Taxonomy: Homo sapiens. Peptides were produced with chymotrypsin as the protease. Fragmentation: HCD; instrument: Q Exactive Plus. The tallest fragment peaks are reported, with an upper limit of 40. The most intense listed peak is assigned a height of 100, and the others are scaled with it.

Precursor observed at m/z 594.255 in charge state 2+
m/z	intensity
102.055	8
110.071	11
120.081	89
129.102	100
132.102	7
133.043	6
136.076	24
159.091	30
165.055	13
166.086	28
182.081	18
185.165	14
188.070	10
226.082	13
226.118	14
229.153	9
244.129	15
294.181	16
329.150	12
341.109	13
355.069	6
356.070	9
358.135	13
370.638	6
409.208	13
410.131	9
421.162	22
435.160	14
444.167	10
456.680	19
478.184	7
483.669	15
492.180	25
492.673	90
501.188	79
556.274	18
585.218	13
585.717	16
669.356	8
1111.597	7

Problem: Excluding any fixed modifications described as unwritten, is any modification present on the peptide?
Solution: Yes, the following: carbamidomethylation on C4.

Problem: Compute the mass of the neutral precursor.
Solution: Take the m/z, subtract 1.00728, multiply what remains by 2, and you get 1186.495 Da.

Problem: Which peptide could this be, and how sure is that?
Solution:
- ENDC(cam)IFDKF 0.99

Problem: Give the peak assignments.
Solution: 102.06 = a1 | 120.08 = imm F | 133.04 = imm C(cam) | 166.09 = y1 | 226.08 = b2-H2O | 294.18 = y2 | 341.11 = b3-H2O | 409.21 = y3 | 556.27 = y4 | 669.36 = y5

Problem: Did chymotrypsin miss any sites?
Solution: 1 left uncut: after F6.

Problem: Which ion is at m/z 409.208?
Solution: The signal at m/z 409.208 corresponds to y3, namely the last 3 residues (DKF), charge 1+.

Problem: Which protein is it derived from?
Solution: Serine/threonine-protein phosphatase 2A 55 kDa regulatory subunit B gamma isoform (PPP2R2C, Q9Y2T4), residues 334 to 342; number of other genes with the same peptide: 3.